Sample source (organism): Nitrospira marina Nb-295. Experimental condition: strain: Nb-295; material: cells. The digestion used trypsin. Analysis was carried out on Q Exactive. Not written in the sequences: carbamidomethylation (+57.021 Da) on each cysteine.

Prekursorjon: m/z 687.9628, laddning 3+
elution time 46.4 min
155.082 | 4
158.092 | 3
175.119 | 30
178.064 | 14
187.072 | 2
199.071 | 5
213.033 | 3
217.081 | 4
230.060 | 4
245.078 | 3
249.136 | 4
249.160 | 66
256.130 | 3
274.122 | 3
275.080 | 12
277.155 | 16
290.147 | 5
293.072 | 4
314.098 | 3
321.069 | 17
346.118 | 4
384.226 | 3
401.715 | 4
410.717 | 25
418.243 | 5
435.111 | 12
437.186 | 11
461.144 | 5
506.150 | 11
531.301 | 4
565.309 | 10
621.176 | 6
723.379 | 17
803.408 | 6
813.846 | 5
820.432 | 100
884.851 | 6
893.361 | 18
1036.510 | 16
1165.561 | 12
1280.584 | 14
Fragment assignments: 175.12 y1 +R; 290.15 y2 +D; 418.24 y3 +K; 565.31 y4 +F; 723.38 y6 +GT; 820.43 y7 +P; 410.72 y7^2+; 1036.51 y9 +SE; 1165.56 y10 +E; 1280.58 y11 +D; 893.36 y15^2+; 277.16 b2 +YL; 437.19 b3 +C; 158.09 y1-NH3; 803.41 y7-NH3; 401.72 y7-H2O^2+; 884.85 y15-NH3^2+; 249.16 a2; 155.08 internal PG; 187.07 internal AD; 199.07 internal ES-H2O; 217.08 internal ES; 245.08 internal DE; 256.13 internal PGT; 274.12 internal LC; 275.08 internal CN; 293.07 internal CC-CO; 321.07 internal CC; 346.12 internal CNA; 435.11 internal CCN; 461.14 internal CNAD; 506.15 internal CCNA
Candidate sequences:
1. YLCCNADESEPGTFKDR (confidence 99%)
Mods: only the fixed ones; Formula: C85H128N24O32S2; Calculated mass: 2060.8568 Da; Share of listed intensity explained: 91%; Backbone bonds with an ion: 11 of 16; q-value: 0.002; Neutral mass: 2060.867 Da